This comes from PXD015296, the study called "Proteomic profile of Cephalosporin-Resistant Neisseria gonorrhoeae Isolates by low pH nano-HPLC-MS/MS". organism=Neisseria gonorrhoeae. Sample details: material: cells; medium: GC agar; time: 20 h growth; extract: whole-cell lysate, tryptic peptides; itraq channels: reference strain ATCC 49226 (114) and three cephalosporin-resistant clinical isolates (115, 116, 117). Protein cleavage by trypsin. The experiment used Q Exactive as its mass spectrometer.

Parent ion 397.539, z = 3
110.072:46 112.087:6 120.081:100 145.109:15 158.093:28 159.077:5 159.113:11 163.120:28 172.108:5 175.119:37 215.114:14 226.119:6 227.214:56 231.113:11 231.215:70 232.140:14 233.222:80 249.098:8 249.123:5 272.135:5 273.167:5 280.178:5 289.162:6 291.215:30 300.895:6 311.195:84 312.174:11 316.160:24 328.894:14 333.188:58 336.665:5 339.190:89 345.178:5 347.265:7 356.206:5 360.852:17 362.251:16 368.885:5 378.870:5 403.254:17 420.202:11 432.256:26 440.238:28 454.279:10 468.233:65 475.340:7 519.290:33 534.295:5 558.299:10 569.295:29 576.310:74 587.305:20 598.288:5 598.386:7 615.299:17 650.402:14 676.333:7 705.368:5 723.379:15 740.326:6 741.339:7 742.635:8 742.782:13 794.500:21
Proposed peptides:
#1 [iTRAQ4plex]-GHEFGSVTGR, probability 99%
Formula: C48[13C]3H79N16[15N]O16; Calculated mass: 1189.5962 Da; Share of listed intensity explained: 59%; Bond coverage: 8 of 9; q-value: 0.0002; Organism: Neisseria gonorrhoeae
Annotation: 120.081 (Imm-F), 339.190 (b2), 311.195 (a2), 576.310 (y6), 468.233 (b3), 333.188 (y3), 110.072 (Imm-H), 175.119 (y1), 519.290 (y5), 440.238 (a3), 158.093 (y1-NH3), 432.256 (y4), 316.160 (y3-NH3), 587.305 (a4), 615.299 (b4), 145.109 (intact tag), 723.379 (y7), 215.114 (y2-NH3), 232.140 (y2), 558.299 (y6-H2O), 741.339 (b6-H2O), 112.087 (Imm-R-NH3), 705.368 (y7-H2O), 345.178 (GSVT internal), 336.665 (b5²⁺), 159.077 (TG internal)